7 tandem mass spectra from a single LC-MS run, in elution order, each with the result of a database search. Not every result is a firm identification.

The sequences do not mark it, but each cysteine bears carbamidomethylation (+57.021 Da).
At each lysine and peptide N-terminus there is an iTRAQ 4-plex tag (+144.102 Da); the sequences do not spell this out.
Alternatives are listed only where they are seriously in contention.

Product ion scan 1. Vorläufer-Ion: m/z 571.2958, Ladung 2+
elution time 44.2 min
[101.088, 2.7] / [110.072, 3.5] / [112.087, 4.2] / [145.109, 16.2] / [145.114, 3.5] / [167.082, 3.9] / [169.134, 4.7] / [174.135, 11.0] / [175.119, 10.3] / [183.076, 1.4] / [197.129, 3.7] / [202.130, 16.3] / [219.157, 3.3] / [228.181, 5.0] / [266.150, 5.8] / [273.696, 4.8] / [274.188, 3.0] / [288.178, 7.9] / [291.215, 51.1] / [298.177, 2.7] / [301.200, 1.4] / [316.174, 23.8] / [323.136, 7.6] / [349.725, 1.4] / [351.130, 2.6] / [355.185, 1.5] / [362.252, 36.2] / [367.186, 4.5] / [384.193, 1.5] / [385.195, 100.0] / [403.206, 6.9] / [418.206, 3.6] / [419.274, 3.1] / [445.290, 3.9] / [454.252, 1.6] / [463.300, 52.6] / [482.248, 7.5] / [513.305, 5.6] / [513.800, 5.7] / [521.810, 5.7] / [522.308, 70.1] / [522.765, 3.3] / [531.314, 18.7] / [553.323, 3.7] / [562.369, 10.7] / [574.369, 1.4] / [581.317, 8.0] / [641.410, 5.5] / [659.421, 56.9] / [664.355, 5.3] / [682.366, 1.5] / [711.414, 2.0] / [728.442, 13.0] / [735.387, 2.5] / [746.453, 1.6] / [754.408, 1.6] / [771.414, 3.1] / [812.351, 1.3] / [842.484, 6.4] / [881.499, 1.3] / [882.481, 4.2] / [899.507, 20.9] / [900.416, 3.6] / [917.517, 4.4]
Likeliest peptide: GNS(ph)PVTAK - near certain, 99%
Calculated mass: 1140.5784 Da | Cleavages seen: 7 of 7 | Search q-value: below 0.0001 | Observed mass: 1140.577 Da | Stretches of unproven order: none
Peak labels: {"145.109": "cleaved tag", "169.134": "PV-CO internal", "174.135": "a1", "197.129": "PV internal", "202.130": "b1", "274.188": "y1-NH3", "288.178": "a2", "291.215": "y1", "298.177": "PVT internal", "316.174": "b2", "362.252": "y2", "385.195": "b3-H3PO4", "445.290": "y3-H2O", "463.300": "y3", "482.248": "b4-H3PO4", "522.308": "prec-H3PO4(2+)", "562.369": "y4", "581.317": "b5-H3PO4", "641.410": "y5-H2O", "659.421": "y5", "682.366": "b6-H3PO4", "728.442": "y6-H3PO4", "842.484": "y7-H3PO4"}

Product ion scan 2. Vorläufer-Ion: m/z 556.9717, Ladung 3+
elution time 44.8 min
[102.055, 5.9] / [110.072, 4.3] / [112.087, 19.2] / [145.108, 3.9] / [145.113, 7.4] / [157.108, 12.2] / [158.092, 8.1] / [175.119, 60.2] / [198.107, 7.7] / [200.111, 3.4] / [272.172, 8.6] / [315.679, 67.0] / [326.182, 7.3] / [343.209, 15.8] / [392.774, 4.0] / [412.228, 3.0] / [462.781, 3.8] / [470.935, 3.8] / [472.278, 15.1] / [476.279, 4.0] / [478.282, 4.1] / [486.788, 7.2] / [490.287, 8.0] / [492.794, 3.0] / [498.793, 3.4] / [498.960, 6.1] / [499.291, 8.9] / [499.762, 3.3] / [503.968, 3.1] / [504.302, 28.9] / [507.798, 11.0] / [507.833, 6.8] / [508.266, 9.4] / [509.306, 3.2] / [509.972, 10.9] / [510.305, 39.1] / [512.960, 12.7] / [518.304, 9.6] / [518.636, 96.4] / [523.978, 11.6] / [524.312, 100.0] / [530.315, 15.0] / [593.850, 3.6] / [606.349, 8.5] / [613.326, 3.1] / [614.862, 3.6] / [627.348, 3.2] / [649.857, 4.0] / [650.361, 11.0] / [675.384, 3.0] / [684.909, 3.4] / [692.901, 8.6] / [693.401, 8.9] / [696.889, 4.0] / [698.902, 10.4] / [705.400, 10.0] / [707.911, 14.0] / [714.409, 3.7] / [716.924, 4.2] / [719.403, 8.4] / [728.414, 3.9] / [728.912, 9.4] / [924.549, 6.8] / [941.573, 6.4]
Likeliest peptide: RKS(ph)GLEMRPAR - very likely, 90%
Calculated mass: 1667.8898 Da | Cleavages seen: 3 of 10 | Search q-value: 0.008 | Observed mass: 1667.893 Da | Stretches of unproven order: R1-E6, M7-R8, P9-A10
Peak labels: {"102.055": "immonium E", "112.087": "immonium R-NH3", "145.108": "cleaved tag", "157.108": "y1-H2O", "158.092": "y1-NH3", "175.119": "y1", "315.679": "y5(2+)", "326.182": "y3-NH3", "343.209": "y3", "499.762": "y9-H3PO4(2+)", "524.312": "prec-H3PO4(3+)", "613.326": "y5-NH3", "614.862": "b8-H3PO4(2+)", "698.902": "b10-H3PO4(2+)", "941.573": "b6-H3PO4"}

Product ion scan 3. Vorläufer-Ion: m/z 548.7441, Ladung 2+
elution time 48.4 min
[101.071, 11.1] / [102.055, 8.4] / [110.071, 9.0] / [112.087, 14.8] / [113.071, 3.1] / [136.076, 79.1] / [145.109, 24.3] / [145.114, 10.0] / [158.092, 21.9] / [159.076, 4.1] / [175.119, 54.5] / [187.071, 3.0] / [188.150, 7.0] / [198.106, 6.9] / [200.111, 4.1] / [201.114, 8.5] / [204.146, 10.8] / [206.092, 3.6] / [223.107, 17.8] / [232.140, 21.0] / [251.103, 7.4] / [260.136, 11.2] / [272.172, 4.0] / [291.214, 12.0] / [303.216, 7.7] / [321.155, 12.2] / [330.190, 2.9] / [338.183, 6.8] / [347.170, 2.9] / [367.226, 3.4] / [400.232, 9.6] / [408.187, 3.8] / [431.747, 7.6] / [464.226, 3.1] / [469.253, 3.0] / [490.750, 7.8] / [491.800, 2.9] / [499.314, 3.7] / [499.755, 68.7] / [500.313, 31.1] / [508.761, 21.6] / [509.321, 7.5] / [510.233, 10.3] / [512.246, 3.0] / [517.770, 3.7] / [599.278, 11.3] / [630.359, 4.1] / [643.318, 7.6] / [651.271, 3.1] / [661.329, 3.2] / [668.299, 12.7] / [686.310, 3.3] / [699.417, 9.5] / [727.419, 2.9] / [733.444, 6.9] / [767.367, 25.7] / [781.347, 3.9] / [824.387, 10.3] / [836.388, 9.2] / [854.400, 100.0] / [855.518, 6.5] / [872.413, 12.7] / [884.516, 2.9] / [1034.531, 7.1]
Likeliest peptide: SVS(ph)SSSYR - near certain, 98%
Calculated mass: 1095.4720 Da | Cleavages seen: 5 of 7 | Observed mass: 1095.474 Da | Stretches of unproven order: V2-S3
Peak labels: {"112.087": "immonium R-NH3", "136.076": "immonium Y", "145.109": "cleaved tag", "158.092": "y1-NH3", "175.119": "y1", "204.146": "a1", "223.107": "SY-CO internal", "232.140": "b1", "251.103": "SY internal", "303.216": "a2", "321.155": "y2-NH3", "338.183": "y2", "400.232": "b3-H3PO4", "408.187": "y3-NH3", "499.755": "prec-H3PO4(2+)", "512.246": "y4", "599.278": "y5", "661.329": "b6-H3PO4", "668.299": "y6-H3PO4", "767.367": "y7-H3PO4", "824.387": "b7-H3PO4"}

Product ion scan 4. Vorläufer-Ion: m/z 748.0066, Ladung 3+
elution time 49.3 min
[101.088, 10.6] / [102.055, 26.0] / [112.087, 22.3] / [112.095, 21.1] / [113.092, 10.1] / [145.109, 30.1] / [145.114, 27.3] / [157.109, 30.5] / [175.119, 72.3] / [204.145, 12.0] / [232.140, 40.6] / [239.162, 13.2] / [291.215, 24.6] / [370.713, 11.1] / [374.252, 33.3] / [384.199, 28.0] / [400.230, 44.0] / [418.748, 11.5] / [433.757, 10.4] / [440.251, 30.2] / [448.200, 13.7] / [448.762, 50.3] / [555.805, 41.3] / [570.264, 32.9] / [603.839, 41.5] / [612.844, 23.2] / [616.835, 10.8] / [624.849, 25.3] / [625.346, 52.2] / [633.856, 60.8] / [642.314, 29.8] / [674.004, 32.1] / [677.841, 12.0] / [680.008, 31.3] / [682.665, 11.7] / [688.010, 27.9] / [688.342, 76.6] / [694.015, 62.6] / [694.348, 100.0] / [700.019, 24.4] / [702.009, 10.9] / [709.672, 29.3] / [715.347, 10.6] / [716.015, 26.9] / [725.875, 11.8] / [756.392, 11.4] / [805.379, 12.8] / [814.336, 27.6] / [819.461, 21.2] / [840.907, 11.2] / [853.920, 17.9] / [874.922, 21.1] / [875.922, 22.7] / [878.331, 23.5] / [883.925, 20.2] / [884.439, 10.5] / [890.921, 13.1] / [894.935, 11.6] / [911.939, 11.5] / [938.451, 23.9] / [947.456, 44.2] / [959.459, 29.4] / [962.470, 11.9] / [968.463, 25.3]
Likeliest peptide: SM(ox)S(ph)ADEDLQEPSRRPQR - likely, 80%; or S(ph)M(ox)SADEDLQEPSRRPQR - long shot, 10%
The fragments leave the site open.
Observed mass: 2240.998 Da
Peak labels (first sequence): {"102.055": "immonium E", "112.087": "immonium R-NH3", "145.109": "cleaved tag", "157.109": "y1-H2O", "175.119": "y1", "204.145": "a1", "232.140": "b1", "400.230": "y3", "440.251": "y7-NH3(2+)", "448.200": "b3-H3PO4", "448.762": "y7(2+)", "624.849": "y10-H2O(2+)", "625.346": "y10-NH3(2+)", "633.856": "y10(2+)", "715.347": "prec-H3PO4(3+)", "878.331": "b7-H3PO4"}

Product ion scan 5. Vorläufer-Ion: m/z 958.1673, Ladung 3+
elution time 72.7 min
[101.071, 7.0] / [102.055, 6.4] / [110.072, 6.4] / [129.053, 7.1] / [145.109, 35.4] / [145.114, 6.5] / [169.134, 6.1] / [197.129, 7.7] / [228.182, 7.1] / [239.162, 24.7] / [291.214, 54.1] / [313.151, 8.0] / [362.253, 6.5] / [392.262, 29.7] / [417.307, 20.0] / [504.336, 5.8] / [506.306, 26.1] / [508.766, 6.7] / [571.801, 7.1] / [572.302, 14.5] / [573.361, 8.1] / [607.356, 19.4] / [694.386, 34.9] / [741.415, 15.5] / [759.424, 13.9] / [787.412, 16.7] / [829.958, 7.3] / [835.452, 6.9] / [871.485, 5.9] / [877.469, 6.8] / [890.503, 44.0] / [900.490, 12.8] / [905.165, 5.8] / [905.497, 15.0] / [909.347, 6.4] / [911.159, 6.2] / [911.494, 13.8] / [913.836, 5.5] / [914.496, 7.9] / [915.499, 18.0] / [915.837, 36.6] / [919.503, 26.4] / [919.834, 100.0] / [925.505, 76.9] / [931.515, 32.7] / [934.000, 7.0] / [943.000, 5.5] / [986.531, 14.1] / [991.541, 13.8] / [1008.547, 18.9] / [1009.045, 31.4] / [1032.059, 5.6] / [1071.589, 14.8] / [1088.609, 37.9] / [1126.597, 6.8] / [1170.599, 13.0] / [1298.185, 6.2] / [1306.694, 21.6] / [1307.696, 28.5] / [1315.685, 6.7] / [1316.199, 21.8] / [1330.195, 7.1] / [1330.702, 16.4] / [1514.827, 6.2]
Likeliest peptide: KSS(ph)ADSTSARPSQIPTPVSTNTK - very likely, 90%; or KS(ph)SADSTSARPSQIPTPVSTNTK - long shot, 5%
The fragments leave the site open.
Calculated mass: 2871.4705 Da | Cleavages seen: 12 of 22 | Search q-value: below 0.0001 | Observed mass: 2871.480 Da | Stretches of unproven order: S3-D5, S6-T7, S8-I14, P17-V18
Peak labels (first sequence): {"101.071": "immonium Q", "145.109": "cleaved tag", "169.134": "PV-CO internal", "197.129": "PV internal", "291.214": "y1", "313.151": "PSQ internal", "392.262": "y2", "417.307": "b1", "504.336": "b2", "506.306": "y3", "573.361": "b3-H3PO4", "607.356": "y4", "694.386": "y5", "759.424": "b5-H3PO4", "787.412": "b13-H3PO4(2+)", "890.503": "y7", "905.497": "y16-H2O(2+)", "914.496": "y16(2+)", "925.505": "prec-H3PO4(3+)", "943.000": "b16-H3PO4(2+)", "991.541": "y8", "1008.547": "y18(2+)", "1009.045": "y18(2+) M+1", "1071.589": "y9-NH3", "1088.609": "y9"}

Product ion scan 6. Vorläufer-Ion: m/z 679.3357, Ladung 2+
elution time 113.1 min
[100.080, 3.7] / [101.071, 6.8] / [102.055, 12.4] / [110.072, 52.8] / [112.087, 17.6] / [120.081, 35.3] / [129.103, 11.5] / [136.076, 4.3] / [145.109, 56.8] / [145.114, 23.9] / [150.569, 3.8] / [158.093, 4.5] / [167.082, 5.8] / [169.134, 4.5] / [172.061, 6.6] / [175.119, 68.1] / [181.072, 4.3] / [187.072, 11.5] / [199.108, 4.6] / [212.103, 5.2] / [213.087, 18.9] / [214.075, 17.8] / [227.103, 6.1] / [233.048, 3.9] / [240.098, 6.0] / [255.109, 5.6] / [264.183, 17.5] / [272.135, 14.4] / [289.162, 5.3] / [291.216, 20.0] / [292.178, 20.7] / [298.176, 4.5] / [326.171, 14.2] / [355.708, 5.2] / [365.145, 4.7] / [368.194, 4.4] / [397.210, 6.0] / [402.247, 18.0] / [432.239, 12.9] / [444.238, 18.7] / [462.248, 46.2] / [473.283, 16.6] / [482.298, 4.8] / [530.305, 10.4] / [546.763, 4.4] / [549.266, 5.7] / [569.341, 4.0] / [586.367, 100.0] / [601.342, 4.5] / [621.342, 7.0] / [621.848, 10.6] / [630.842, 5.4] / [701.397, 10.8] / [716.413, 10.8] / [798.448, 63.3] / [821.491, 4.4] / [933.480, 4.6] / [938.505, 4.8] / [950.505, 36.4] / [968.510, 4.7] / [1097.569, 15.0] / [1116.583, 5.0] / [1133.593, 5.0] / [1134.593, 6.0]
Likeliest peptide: FST(ph)PDLALNR - likely, 80%; or FS(ph)TPDLALNR - long shot, 15%
The fragments leave the site open.
Observed mass: 1356.657 Da
Peak labels (first sequence): {"112.087": "immonium R-NH3", "120.081": "immonium F", "145.109": "cleaved tag", "158.093": "y1-NH3", "175.119": "y1", "213.087": "PD internal", "264.183": "a1", "272.135": "y2-NH3", "289.162": "y2", "292.178": "b1", "326.171": "PDL internal", "397.210": "PDLA internal", "402.247": "y3", "462.248": "b3-H3PO4", "473.283": "y4", "569.341": "y5-NH3", "586.367": "y5", "701.397": "y6", "798.448": "y7", "968.510": "y9-H3PO4"}

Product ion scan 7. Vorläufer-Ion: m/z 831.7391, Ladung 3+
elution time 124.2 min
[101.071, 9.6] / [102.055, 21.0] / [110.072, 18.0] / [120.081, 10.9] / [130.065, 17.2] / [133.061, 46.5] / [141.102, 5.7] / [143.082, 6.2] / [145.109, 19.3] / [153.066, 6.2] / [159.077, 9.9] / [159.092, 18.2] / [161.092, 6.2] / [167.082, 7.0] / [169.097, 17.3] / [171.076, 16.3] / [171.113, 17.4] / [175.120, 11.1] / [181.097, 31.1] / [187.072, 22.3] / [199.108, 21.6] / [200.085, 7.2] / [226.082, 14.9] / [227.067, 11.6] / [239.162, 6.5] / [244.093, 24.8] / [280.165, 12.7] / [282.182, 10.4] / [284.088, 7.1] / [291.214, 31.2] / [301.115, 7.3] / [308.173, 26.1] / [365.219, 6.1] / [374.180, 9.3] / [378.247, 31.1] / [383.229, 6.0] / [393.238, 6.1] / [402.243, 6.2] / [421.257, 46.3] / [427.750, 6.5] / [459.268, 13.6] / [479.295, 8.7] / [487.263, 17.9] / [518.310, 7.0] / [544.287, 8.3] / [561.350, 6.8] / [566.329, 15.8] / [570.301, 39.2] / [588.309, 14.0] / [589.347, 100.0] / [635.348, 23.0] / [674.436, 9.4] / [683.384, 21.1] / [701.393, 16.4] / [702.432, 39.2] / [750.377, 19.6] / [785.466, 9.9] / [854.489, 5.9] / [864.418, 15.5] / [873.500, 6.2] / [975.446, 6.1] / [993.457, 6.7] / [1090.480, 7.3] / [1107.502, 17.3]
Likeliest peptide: YLPAITSTPTVNENDS(ph)STSK - very likely, 95%
Calculated mass: 2492.1927 Da | Cleavages seen: 9 of 19 | Observed mass: 2492.195 Da | Stretches of unproven order: T6-S16
Peak labels: {"102.055": "immonium E", "145.109": "cleaved tag", "282.182": "LPA internal", "291.214": "y1", "308.173": "b1", "378.247": "y2", "383.229": "PAIT internal", "421.257": "b2", "479.295": "y3", "518.310": "b3", "561.350": "a4", "566.329": "y4", "589.347": "b4", "635.348": "y5-H3PO4", "674.436": "a5", "702.432": "b5", "750.377": "y6-H3PO4", "785.466": "b6-H2O", "864.418": "y7-H3PO4", "993.457": "y8-H3PO4", "1107.502": "y9-H3PO4"}

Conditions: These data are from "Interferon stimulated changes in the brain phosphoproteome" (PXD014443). Sample species: Mus musculus. The sample: material: primary astrocytes; extract: singly phosphorylated peptides; fraction: 2. Protease: trypsin. Recorded on Q Exactive.